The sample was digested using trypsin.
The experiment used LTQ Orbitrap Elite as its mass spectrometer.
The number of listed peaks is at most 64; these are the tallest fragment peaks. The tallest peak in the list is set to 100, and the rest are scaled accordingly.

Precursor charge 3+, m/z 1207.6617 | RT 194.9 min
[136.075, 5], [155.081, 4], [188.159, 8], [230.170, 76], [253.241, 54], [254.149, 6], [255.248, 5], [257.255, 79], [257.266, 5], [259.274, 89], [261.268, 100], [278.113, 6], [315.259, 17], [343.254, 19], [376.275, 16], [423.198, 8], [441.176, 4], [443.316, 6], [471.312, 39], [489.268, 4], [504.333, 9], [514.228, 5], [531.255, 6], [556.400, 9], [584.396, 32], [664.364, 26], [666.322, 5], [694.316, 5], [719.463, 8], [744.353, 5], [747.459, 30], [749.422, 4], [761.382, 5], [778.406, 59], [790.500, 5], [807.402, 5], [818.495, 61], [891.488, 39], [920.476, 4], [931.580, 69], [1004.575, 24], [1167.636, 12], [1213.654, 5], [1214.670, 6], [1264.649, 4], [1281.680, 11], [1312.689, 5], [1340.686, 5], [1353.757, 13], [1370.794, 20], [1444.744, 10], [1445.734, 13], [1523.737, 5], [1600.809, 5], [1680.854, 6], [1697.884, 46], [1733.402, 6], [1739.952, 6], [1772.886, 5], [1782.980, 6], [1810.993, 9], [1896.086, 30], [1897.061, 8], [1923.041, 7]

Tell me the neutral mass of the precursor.
Using (m/z − 1.00728) × 3, the mass is 3619.963 Da.

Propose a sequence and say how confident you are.
[+229.1629]-LQLYAIPARDPSQQLPGVYNYLINC[+57.0215]QK[+229.1629], 99%

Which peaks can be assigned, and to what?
{"y1": 376.275, "y2": 504.333, "y3": 664.364, "y4": 778.406, "y5": 891.488, "y6": 1004.575, "y7": 1167.636, "y8": 1281.680, "y9": 1444.744, "y12": 1697.884, "b1": 343.254, "b2": 471.312, "b3": 584.396, "b4": 747.459, "b5": 818.495, "b6": 931.580, "b10": 1370.794, "b14": 1810.993, "y4-NH3": 761.382, "y8-NH3": 1264.649, "y12-NH3": 1680.854, "a1": 315.259, "a2": 443.316, "a3": 556.400, "a4": 719.463, "a5": 790.500, "internal-PG": 155.081, "internal-PGV": 254.149, "internal-YN": 278.113, "internal-YNY": 441.176, "internal-PGVYN": 531.255, "internal-PGVYNY": 694.316, "imm. Y": 136.075, "intact tag": 230.170}